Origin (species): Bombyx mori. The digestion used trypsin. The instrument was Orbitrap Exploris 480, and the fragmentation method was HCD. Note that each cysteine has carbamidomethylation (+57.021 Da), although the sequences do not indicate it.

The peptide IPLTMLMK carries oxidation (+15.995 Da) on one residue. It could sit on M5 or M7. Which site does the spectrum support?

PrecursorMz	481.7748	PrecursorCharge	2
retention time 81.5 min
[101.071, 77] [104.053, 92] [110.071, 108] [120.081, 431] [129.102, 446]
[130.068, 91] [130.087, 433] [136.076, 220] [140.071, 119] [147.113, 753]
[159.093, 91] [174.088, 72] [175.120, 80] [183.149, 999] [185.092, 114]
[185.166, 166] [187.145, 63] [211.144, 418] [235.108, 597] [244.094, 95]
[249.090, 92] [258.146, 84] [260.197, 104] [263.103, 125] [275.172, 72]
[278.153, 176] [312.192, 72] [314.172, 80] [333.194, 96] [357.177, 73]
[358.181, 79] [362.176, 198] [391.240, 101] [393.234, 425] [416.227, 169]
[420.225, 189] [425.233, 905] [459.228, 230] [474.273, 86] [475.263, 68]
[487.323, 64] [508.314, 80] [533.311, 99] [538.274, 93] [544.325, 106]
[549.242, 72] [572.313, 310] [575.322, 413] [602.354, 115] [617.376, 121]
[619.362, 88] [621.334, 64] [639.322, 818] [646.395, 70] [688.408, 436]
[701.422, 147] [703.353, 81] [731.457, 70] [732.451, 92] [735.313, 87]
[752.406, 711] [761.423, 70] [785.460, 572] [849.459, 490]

Evidence: y2 at 278.153, y3 at 391.240 and b5 at 572.313. Fits M5. Does not fit M7. M5 bears the modification, and the peptide is IPLTM[+15.9949]LMK.

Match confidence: very high, 99%
Fragment assignments: y1 147.113, y2 278.153, y3 391.240, y4 538.274, y5 639.322, y6 752.406, y7 849.459, y7^2 425.233, b2 211.144, b5 572.313, y1-H2O 129.102, y1-NH3 130.087, y4-CH4SO 474.273, y5-CH4SO 575.322, y6-CH4SO 688.408, y7-CH4SO 785.460, y7-CH4SO^2 393.234, y7-H2O^2 416.227, b5-CH4SO 508.314, a2 183.149, int. TM[+15.9949] 249.090, int. PLT 312.192, int. LTM[+15.9949] 362.176, int. PLTM[+15.9949] 459.228, int. PLTM[+15.9949]LM 703.353, Imm-M 104.053